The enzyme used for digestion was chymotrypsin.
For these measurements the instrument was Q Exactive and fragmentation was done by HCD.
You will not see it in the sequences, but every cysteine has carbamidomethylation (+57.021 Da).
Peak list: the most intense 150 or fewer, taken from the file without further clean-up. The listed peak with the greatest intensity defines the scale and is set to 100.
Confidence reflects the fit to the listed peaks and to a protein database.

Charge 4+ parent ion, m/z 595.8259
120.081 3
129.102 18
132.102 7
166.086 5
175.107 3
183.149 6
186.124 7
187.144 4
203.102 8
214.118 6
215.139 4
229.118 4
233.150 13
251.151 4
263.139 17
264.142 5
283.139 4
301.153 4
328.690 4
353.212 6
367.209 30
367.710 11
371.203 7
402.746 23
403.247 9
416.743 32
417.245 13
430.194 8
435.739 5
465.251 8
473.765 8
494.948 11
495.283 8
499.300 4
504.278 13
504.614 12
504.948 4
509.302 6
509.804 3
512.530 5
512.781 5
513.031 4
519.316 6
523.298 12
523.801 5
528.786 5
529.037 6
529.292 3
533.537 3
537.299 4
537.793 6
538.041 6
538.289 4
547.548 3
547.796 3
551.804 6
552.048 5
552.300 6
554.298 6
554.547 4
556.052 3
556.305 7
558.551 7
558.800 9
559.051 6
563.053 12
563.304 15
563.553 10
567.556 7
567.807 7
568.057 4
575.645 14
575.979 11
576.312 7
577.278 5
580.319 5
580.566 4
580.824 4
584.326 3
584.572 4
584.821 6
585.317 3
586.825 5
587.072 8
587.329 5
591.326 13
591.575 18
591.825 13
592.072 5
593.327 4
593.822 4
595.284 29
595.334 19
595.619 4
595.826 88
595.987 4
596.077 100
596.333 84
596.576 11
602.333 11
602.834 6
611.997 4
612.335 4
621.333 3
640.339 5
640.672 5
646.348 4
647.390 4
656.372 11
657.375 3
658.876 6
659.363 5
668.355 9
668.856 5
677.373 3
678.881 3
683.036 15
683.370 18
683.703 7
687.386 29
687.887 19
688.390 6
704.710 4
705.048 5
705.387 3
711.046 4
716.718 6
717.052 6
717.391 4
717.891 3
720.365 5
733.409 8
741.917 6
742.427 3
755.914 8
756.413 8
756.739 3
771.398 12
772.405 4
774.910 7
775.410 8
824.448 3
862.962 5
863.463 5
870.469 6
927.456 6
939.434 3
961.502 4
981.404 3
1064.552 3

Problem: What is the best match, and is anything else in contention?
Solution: VRDKPHVNVGTIGHVDHGKTTL (prob. 0.99)

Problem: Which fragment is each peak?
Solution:
b2-NH3++: 120.08
y1: 132.10
internal TT-CO: 175.11
internal GK: 186.12
internal TT: 203.10
internal VN: 214.12
y2-H2O: 215.14
y2: 233.15
y6++: 328.69
b6++: 367.21
b6++ isotope: 367.71
b3: 371.20
b7++: 416.74
b7++ isotope: 417.25
y8++: 435.74
b8-NH3++: 465.25
b8++: 473.77
b4: 499.30
b14+++: 504.28
b14+++ isotope: 504.61
b14+++ 2nd isotope: 504.95
y5: 519.32
b9++: 523.30
b9++ isotope: 523.80
b15+++: 537.30
b10++: 551.80
b16+++: 575.65
b16+++ isotope: 575.98
b16+++ 2nd isotope: 576.31
y11-H2O++: 580.32
y11-H2O++ isotope: 580.82
parent-H2O++++: 591.33
parent-NH3++++: 591.58
parent-NH3++++ isotope: 591.83
parent-NH3++++ 2nd isotope: 592.07
b11-H2O++: 593.33
parent++++: 595.83
parent++++ isotope: 596.08
parent++++ 2nd isotope: 596.33
b11++: 602.33
b11++ isotope: 602.83
b17+++: 621.33
b18+++: 640.34
b18+++ isotope: 640.67
y6: 656.37
y6 isotope: 657.38
b12++: 658.88
y13++: 668.36
y13++ isotope: 668.86
b19+++: 683.04
b19+++ isotope: 683.37
b19+++ 2nd isotope: 683.70
b13++: 687.39
b13++ isotope: 687.89
b13++ 2nd isotope: 688.39
b20+++: 716.72
b20+++ isotope: 717.05
b20+++ 2nd isotope: 717.39
b6: 733.41
b14++: 755.91
b14++ isotope: 756.41
y7: 771.40
y7 isotope: 772.41
y15++: 774.91
y15++ isotope: 775.41
y16++: 824.45
b16++: 862.96
b16++ isotope: 863.46
y8: 870.47
y10: 1064.55

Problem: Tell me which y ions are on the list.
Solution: y1, y2, y5, y6, y7, y8, y10, y13, y15 and y16.